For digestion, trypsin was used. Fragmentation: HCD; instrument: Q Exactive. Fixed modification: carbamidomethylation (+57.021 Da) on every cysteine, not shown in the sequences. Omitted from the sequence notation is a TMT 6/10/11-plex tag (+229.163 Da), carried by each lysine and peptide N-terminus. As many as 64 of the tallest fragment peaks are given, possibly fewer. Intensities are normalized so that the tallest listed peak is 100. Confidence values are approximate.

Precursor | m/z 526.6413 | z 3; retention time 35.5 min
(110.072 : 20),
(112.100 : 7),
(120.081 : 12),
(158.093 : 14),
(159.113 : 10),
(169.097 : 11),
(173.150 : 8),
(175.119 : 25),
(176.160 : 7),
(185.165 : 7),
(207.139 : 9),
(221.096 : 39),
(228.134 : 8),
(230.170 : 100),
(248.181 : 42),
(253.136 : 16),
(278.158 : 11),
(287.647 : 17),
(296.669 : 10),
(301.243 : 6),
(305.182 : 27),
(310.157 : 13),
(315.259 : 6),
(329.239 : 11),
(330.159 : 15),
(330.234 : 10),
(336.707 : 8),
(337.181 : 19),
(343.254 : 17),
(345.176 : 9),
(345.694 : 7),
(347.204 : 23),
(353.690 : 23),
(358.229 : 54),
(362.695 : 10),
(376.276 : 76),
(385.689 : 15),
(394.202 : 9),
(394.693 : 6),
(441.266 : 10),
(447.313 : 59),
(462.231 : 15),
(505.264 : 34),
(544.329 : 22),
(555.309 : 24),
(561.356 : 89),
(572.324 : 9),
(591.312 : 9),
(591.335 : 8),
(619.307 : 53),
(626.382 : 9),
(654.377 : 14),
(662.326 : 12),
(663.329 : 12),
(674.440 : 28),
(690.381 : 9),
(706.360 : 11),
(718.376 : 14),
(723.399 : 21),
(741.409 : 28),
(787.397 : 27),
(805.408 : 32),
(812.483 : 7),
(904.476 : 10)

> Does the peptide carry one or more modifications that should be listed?
Yes, record oxidation on M2.

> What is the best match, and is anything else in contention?
QM[Oxidation]NVSVINAK - 99%

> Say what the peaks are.
230.170 is tag ion; 330.234 is a1+; 358.229 is b1+; 376.276 is y1+; 441.266 is b2-CH4SO+; 447.313 is y2+; 505.264 is b2+; 544.329 is y3-NH3+; 555.309 is b3-CH4SO+; 561.356 is y3+; 591.312 is a3+; 619.307 is b3+; 654.377 is b4-CH4SO+; 674.440 is y4+; 690.381 is a4+; 718.376 is b4+; 741.409 is b5-CH4SO+; 787.397 is b5-H2O+; 805.408 is b5+; 904.476 is b6+

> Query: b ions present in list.
b1, b2, b3, b4, b5 and b6.

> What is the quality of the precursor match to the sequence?
Calc. m/z 526.6410, error +0.5 ppm.

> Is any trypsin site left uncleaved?
There are none.